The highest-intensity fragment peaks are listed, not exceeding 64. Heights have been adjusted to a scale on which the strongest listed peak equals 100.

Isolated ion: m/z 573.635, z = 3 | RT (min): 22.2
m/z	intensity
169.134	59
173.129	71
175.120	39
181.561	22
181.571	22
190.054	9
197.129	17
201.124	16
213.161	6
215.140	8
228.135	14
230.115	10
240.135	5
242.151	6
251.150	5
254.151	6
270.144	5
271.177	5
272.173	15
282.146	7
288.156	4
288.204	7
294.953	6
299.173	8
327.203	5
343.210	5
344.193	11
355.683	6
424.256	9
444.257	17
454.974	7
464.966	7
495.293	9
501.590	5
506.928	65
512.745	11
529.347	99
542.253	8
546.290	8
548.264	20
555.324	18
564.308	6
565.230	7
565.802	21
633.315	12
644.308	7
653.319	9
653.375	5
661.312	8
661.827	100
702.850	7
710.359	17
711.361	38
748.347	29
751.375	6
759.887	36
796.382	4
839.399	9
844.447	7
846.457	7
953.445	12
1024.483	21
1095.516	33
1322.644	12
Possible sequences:
- TVPVGK[+42.0106]AANEHETAPR: 0.99
PTMs: acetylation on K6
Elemental formula: C73H119N23O25
Share of listed intensity explained: 65%
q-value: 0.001
Residues whose order the peaks leave open: T1-V2, H11-E12
Peak annotations:
169.134	59	internal VP-CO
173.129	71	a2
175.120	39	y1
181.561	22	?
181.571	22	?
190.054	9	?
197.129	17	internal VP
201.124	16	b2
213.161	6	?
215.140	8	?
228.135	14	internal GK[+42.0106]
230.115	10	?
240.135	5	?
242.151	6	internal K[+42.0106]A
251.150	5	?
254.151	6	internal PVG
270.144	5	internal TAP
271.177	5	?
272.173	15	y2
282.146	7	?
288.156	4	?
288.204	7	?
294.953	6	?
299.173	8	internal GK[+42.0106]A
327.203	5	internal VGK[+42.0106]
343.210	5	y3
344.193	11	?
355.683	6	y6^2
424.256	9	internal PVGK[+42.0106]
444.257	17	y4
454.974	7	?
464.966	7	?
495.293	9	internal PVGK[+42.0106]A
501.590	5	?
506.928	65	y14^3
512.745	11	y9^2
529.347	99	?
542.253	8	?
546.290	8	?
548.264	20	y10^2
555.324	18	?
564.308	6	?
565.230	7	?
565.802	21	?
633.315	12	y11^2
644.308	7	?
653.319	9	y12-NH3^2
653.375	5	?
661.312	8	?
661.827	100	y12^2
702.850	7	y13-NH3^2
710.359	17	y6
711.361	38	y13^2
748.347	29	?
751.375	6	y14-NH3^2
759.887	36	y14^2
796.382	4	?
839.399	9	y7
844.447	7	?
846.457	7	?
953.445	12	y8
1024.483	21	y9
1095.516	33	y10
1322.644	12	y12

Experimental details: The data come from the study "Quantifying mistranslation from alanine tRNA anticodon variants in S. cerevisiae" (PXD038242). Organism: Saccharomyces cerevisiae. The sample: material: cells; medium: medium lacking leucine and uracil. Proteolysis: trypsin. The peptide ions were fragmented by HCD; the mass spectrometer was Orbitrap Eclipse.